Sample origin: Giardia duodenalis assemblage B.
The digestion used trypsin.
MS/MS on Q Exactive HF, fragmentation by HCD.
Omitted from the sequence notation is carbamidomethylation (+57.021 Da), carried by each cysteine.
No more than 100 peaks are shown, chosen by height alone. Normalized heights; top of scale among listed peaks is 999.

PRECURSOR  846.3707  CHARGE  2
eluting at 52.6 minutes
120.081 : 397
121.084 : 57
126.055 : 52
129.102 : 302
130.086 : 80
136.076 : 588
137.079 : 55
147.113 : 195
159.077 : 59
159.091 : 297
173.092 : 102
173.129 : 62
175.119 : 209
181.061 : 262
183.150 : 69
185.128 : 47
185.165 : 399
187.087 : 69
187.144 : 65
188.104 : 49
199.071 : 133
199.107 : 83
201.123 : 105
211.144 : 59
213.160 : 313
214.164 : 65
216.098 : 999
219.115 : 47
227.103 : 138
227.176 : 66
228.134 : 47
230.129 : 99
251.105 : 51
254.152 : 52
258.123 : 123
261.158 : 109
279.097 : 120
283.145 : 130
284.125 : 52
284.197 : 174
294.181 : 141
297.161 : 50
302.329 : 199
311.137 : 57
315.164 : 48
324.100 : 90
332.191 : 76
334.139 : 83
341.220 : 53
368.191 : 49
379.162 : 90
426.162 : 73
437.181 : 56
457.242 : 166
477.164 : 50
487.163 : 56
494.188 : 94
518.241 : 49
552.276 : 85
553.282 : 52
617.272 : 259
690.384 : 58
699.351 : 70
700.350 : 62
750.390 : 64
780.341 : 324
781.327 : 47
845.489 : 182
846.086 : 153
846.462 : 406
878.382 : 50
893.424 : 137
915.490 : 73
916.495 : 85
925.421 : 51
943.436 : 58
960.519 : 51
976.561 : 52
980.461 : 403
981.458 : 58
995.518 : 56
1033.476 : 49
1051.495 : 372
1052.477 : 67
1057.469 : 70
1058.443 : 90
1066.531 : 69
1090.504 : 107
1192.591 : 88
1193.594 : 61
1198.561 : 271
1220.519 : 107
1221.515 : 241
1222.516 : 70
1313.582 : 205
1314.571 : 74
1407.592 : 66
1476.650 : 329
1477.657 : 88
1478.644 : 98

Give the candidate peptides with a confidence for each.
{"SQYDFASIYCYFK": "secure"}

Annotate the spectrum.
120.081 immonium F; 121.084 immonium F M+1; 129.102 y1-H2O; 130.086 y1-NH3; 136.076 immonium Y; 137.079 immonium Y M+1; 147.113 y1; 159.077 internal-AS; 173.129 internal-SI-CO; 188.104 a2; 199.071 b2-NH3; 201.123 internal-SI; 216.098 b2; 219.115 internal-FA; 251.105 internal-YD-CO; 279.097 internal-YD; 283.145 internal-YF-CO; 294.181 y2; 311.137 internal-YF; 324.100 internal-YC; 334.139 internal-DFA; 379.162 b3; 457.242 y3; 477.164 b4-NH3; 487.163 internal-YCY; 494.188 b4; 617.272 y4; 780.341 y5; 893.424 y6; 980.461 y7; 981.458 y7 M+1; 1033.476 y8-H2O; 1051.495 y8; 1057.469 b9-H2O; 1058.443 b9-NH3; 1198.561 y9; 1313.582 y10; 1476.650 y11; 1477.657 y11 M+1

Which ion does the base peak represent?
You are looking at b2 at m/z 216.098, which corresponds to the first 2 residues (SQ), charge 1+.

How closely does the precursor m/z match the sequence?
Calculated m/z 846.3741 implies an error of -4.1 ppm.